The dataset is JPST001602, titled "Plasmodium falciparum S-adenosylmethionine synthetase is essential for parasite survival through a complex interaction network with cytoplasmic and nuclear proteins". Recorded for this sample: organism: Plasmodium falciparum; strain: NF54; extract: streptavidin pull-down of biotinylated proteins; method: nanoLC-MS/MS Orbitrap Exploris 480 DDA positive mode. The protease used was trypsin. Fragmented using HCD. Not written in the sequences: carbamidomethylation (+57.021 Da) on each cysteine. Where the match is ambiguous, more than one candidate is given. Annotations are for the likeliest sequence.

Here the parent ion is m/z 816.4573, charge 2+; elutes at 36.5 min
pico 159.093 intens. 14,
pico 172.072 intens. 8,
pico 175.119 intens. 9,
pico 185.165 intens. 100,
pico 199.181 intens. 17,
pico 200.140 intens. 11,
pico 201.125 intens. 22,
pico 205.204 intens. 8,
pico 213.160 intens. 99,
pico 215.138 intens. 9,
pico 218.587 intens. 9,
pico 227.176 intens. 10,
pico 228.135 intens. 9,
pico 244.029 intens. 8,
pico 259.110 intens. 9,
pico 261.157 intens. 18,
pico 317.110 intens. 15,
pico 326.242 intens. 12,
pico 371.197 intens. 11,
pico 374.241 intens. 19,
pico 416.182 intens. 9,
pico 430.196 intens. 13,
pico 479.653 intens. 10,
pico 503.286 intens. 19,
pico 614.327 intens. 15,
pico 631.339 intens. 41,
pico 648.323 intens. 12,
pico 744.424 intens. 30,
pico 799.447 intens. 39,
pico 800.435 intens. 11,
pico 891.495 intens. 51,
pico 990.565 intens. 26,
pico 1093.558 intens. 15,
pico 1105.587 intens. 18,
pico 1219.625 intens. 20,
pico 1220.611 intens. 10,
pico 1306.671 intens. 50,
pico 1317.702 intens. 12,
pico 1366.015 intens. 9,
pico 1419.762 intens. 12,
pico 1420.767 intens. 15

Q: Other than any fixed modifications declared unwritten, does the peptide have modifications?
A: None.

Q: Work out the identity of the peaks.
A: 185.17: a2, 199.18: internal LL-CO, 200.14: internal LN-CO, 201.13: internal LS, 213.16: b2, 227.18: internal LL, 228.14: internal LN, 261.16: y2, 317.11: internal SND, 326.24: b3, 374.24: y3, 430.20: internal LSND, 503.29: y4, 631.34: y5, 744.42: y6, 891.50: y7, 990.57: y8, 1105.59: y9, 1219.63: y10, 1306.67: y11, 1419.76: y12, 1420.77: y12 isotope

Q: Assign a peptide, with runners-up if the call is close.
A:
* VLLSNDVFIQELNK (prob. 99%)

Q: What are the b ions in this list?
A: b2 and b3.

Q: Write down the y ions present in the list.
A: y2, y3, y4, y5, y6, y7, y8, y9, y10, y11 and y12.